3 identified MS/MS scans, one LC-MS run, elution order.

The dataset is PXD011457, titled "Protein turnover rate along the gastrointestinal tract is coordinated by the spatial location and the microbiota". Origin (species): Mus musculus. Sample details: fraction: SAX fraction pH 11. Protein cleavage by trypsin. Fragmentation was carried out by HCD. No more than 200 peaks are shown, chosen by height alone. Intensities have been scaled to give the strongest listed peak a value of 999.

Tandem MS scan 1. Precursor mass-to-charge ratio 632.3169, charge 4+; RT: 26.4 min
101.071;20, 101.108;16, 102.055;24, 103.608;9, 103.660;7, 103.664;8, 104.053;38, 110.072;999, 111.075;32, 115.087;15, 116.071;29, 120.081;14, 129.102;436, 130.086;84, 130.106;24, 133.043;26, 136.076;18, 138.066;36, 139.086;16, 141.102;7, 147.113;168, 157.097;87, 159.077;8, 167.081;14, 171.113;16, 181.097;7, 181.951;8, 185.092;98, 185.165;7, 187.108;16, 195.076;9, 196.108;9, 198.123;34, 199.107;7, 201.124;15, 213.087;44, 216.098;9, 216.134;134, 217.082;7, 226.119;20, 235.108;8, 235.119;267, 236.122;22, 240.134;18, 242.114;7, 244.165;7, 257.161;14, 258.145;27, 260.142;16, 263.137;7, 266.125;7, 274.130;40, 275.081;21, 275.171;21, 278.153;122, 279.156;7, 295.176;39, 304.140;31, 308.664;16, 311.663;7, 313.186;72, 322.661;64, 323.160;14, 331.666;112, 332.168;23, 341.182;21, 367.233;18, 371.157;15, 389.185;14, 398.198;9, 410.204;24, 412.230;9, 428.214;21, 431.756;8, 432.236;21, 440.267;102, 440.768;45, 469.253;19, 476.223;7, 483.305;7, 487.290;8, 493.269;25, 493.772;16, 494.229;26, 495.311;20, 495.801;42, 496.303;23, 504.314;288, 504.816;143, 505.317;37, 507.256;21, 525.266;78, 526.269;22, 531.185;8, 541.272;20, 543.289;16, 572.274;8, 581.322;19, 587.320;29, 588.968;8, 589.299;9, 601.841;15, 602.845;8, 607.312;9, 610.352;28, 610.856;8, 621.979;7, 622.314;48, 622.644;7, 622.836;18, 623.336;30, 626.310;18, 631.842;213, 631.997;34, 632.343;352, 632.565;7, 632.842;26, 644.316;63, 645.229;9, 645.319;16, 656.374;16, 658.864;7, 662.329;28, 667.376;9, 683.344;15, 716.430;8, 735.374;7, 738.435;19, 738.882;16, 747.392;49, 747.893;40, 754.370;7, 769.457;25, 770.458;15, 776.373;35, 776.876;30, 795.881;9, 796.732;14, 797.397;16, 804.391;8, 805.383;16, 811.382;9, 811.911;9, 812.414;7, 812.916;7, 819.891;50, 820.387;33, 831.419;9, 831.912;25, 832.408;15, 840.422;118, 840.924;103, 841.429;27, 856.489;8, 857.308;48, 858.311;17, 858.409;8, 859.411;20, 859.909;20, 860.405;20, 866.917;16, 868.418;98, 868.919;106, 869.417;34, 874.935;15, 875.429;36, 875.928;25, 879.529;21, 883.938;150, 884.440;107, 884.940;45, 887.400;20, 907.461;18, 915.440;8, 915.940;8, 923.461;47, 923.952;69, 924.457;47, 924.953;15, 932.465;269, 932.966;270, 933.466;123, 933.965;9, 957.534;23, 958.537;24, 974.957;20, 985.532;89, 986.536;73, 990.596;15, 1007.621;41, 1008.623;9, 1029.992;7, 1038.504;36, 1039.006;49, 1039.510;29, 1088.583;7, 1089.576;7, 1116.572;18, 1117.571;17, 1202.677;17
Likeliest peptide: HPSKPDPSGEC(+57.02)NPDLRLRGHQK at M+1 [confident]
Mods: carbamidomethylation on C11; Theoretical neutral mass: 2524.2353 Da; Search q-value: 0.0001; Protein's organism: Mus musculus; Measured neutral mass: 2525.238 Da (M+1 peak)
Identified fragments: 101.071 Q immonium, 101.108 K immonium, 102.055 E immonium, 110.072 H immonium, 111.075 H immonium isotope, 129.102 y1-18, 130.086 y1-17, 130.106 y1-18 isotope, 133.043 C(cam) immonium, 147.113 y1, 157.097 internal PS-28, 167.081 internal PS-18, 185.092 internal PS, 198.123 internal SK-18, 213.087 internal PD, 216.134 internal SK, 235.119 b2, 236.122 b2 isotope, 242.114 internal PSG, 257.161 y2-18, 258.145 y2-17, 266.125 internal HQ, 275.081 internal C(+57.02)N, 275.171 y2, 295.176 internal PSK-18, 304.140 b3-18, 313.186 internal PSK, 322.661 b6-18^2, 323.160 b6-18^2 isotope, 331.666 b6^2, 332.168 b6^2 isotope, 341.182 internal KPD, 371.157 internal PSGE, 412.230 y3, 428.214 internal SKPD, 432.236 b4-18, 469.253 y4, 495.801 y8-17^2, 496.303 y8-17^2 isotope, 504.314 y8^2, 504.816 y8^2 isotope, 505.317 y8^2 2nd isotope, 525.266 internal PSKPD, 526.269 internal PSKPD isotope, 531.185 internal PSGEC(+57.02), 601.841 y10-17^2, 610.352 y10^2, 610.856 y10^2 isotope, 621.979 y16^3, 622.314 internal PSKPDP, 644.316 b6-18, 645.229 internal PSGEC(+57.02)N, 645.319 b6-18 isotope, 658.864 y11-17^2, 662.329 b6, 667.376 y11^2, 735.374 y19^3, 738.435 y6, 738.882 y12-17^2, 747.392 y12^2, 747.893 y12^2 isotope, 796.732 y21^3, 811.911 y13^2, 812.414 y13^2 isotope, 812.916 y13^2 2nd isotope, 831.419 y14-18^2, 831.912 y14-17^2, 832.408 y14-17^2 isotope, 840.422 y14^2, 840.924 y14^2 isotope, 841.429 y14^2 2nd isotope, 874.935 y15-18^2, 875.429 y15-17^2, 875.928 y15-17^2 isotope, 883.938 y15^2, 884.440 y15^2 isotope, 884.940 y15^2 2nd isotope, 923.461 y16-18^2, 923.952 y16-17^2, 924.457 y16-17^2 isotope, 924.953 y16-17^2 2nd isotope, 932.465 y16^2, 932.966 y16^2 isotope, 933.466 y16^2 2nd isotope, 933.965 y16^2 3rd isotope, 990.596 y8-17, 1007.621 y8, 1008.623 y8 isotope, 1029.992 y18-17^2, 1038.504 y18^2, 1039.006 y18^2 isotope, 1039.510 y18^2 2nd isotope, 1202.677 y10-17

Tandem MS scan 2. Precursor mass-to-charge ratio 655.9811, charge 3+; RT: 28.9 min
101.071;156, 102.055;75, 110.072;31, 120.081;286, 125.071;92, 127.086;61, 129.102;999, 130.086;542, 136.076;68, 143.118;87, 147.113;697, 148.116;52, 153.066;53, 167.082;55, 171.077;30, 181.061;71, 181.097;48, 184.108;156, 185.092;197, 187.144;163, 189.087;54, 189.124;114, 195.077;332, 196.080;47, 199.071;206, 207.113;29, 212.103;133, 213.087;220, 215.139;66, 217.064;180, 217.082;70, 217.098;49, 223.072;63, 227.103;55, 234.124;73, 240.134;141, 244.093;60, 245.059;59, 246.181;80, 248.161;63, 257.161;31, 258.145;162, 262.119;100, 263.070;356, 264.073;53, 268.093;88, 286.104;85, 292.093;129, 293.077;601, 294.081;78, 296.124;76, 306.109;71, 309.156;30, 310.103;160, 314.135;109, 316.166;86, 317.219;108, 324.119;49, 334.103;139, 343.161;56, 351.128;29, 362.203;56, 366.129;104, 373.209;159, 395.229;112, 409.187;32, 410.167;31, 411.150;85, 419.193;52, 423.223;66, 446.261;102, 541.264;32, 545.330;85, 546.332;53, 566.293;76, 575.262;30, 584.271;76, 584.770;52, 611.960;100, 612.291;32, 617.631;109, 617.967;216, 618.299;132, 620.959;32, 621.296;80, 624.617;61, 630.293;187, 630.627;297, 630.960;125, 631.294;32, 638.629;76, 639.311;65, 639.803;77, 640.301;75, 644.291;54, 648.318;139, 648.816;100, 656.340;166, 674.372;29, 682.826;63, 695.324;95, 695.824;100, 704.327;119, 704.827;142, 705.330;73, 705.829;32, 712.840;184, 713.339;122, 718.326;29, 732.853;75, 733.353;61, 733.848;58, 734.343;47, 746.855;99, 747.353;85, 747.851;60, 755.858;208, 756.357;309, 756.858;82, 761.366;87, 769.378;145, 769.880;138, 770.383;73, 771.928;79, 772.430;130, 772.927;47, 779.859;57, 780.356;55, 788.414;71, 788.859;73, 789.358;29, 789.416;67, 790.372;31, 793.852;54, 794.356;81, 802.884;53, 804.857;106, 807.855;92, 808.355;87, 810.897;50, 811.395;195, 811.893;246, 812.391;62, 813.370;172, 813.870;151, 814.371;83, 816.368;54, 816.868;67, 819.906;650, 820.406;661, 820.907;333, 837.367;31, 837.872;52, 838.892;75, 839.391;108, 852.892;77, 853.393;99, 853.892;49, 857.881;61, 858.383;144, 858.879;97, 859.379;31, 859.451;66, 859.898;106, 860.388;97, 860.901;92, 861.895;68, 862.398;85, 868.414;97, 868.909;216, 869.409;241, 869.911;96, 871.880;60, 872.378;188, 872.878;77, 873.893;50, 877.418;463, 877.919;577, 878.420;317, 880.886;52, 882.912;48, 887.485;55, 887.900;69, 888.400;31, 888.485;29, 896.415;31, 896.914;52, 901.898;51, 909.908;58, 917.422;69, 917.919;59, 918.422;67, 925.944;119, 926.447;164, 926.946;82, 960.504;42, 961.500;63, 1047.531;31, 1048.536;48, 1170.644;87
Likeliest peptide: NPDTIEQC(+57.02)RREGFSQK at M+1 [confident]
Mods: carbamidomethylation on C8; Theoretical neutral mass: 1963.9170 Da; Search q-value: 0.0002; Protein's organism: Mus musculus; Measured neutral mass: 1964.921 Da (M+1 peak)
Identified fragments: 101.071 Q immonium, 102.055 E immonium, 120.081 F immonium, 129.102 y1-18, 130.086 y1-17, 147.113 y1, 148.116 y1 isotope, 184.108 a2, 195.077 b2-17, 196.080 b2-17 isotope, 212.103 b2, 257.161 y2-18, 258.145 y2-17, 296.124 internal PDT-18, 310.103 b3-17, 314.135 internal PDT, 362.203 y3, 410.167 b4-18, 411.150 b4-17, 541.264 b5, 566.293 y5, 617.631 y15^3, 617.967 y15^3 isotope, 618.299 y15^3 2nd isotope, 639.311 y10-18^2, 639.803 y10-17^2, 640.301 y10-17^2 isotope, 648.318 y10^2, 648.816 y10^2 isotope, 704.327 y11-17^2, 704.827 y11-17^2 isotope, 705.330 y11-17^2 2nd isotope, 705.829 y11-17^2 3rd isotope, 712.840 y11^2, 713.339 y11^2 isotope, 769.378 y12^2, 769.880 y12^2 isotope, 770.383 y12^2 2nd isotope, 793.852 b13-17^2, 794.356 b13-17^2 isotope, 810.897 y13-18^2, 811.395 y13-17^2, 811.893 y13-17^2 isotope, 812.391 y13-17^2 2nd isotope, 819.906 y13^2, 820.406 y13^2 isotope, 820.907 y13^2 2nd isotope, 837.367 b14-17^2, 837.872 b14-17^2 isotope, 868.414 y14-18^2, 868.909 y14-17^2, 869.409 y14-17^2 isotope, 869.911 y14-17^2 2nd isotope, 877.418 y14^2, 877.919 y14^2 isotope, 878.420 y14^2 2nd isotope, 909.908 b15^2, 925.944 y15^2, 926.447 y15^2 isotope, 926.946 y15^2 2nd isotope

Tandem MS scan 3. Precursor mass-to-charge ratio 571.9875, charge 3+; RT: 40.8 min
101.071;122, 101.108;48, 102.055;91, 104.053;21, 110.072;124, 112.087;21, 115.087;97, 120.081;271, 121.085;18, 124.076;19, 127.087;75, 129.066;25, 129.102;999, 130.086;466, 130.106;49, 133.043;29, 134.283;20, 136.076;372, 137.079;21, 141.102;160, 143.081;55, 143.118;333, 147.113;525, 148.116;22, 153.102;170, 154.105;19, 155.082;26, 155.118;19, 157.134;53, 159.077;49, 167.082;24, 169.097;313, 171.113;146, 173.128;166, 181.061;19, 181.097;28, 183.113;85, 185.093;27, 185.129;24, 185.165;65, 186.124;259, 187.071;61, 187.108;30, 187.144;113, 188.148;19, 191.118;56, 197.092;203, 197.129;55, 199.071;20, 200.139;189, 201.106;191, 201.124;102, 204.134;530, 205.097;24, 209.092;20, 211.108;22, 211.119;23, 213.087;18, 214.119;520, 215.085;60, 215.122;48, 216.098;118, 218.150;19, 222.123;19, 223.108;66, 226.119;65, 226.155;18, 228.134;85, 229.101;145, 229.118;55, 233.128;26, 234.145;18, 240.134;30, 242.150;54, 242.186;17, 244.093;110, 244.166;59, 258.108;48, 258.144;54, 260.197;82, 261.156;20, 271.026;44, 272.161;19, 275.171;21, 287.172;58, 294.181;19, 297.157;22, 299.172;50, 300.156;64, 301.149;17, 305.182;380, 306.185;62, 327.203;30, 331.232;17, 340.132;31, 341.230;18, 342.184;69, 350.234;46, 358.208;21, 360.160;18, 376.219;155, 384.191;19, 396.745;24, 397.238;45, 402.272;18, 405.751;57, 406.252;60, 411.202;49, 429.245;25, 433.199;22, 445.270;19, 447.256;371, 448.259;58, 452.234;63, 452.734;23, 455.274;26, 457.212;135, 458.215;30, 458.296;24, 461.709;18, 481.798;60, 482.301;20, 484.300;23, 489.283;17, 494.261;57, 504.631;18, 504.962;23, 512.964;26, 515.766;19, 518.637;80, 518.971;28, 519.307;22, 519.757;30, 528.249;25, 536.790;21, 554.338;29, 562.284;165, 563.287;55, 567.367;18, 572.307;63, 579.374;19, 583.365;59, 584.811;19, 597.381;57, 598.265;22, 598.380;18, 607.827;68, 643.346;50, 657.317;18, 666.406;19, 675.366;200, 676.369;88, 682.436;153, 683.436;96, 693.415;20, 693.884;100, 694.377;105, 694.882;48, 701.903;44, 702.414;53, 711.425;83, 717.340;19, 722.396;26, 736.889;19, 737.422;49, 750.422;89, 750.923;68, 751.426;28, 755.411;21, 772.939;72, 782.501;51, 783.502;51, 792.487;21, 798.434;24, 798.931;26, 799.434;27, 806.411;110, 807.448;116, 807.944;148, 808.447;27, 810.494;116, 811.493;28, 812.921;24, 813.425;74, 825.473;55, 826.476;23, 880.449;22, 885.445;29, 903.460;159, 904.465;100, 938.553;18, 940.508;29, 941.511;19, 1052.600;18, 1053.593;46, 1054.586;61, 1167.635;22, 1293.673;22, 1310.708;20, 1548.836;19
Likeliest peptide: VNIARKQPMLDAATGK at M+1 [confident]
Mods: none; Theoretical neutral mass: 1711.9403 Da; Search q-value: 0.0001; Protein's organism: Mus musculus; Measured neutral mass: 1712.941 Da (M+1 peak)
Identified fragments: 101.071 Q immonium, 101.108 K immonium, 104.053 M immonium, 112.087 R-17 immonium, 129.102 y1-18, 130.086 y1-17, 130.106 y1-18 isotope, 147.113 y1, 148.116 y1 isotope, 186.124 a2, 187.108 y2-17, 197.092 b2-17, 204.134 y2, 214.119 b2, 215.122 b2 isotope, 258.108 internal DAA, 287.172 y3-18, 299.172 internal NIA, 300.156 internal LDA, 301.149 internal AATG, 305.182 y3, 306.185 y3 isotope, 327.203 b3, 341.230 internal IAR, 342.184 internal PML, 358.208 y4-18, 360.160 internal MLD, 376.219 y4, 396.745 b7-18^2, 397.238 b7-17^2, 405.751 b7^2, 406.252 b7^2 isotope, 429.245 y5-18, 445.270 b8-18^2, 447.256 y5, 448.259 y5 isotope, 452.234 y9^2, 452.734 y9^2 isotope, 455.274 internal NIAR, 457.212 internal PMLD, 458.215 internal PMLD isotope, 484.300 internal ARKQ, 528.249 internal PMLDA, 554.338 b5, 562.284 y6, 563.287 y6 isotope, 675.366 y7, 676.369 y7 isotope, 682.436 b6, 683.436 b6 isotope, 693.884 y13^2, 750.422 y14^2, 750.923 y14^2 isotope, 751.426 y14^2 2nd isotope, 755.411 b14^2, 782.501 a7, 783.502 a7 isotope, 792.487 b7-18, 798.434 y15-18^2, 798.931 y15-18^2 isotope, 799.434 y15-18^2 2nd isotope, 806.411 y8, 807.448 y15^2, 807.944 y15^2 isotope, 808.447 y15^2 2nd isotope, 810.494 b7, 811.493 b7 isotope, 885.445 y9-18, 903.460 y9, 904.465 y9 isotope, 1548.836 b15-18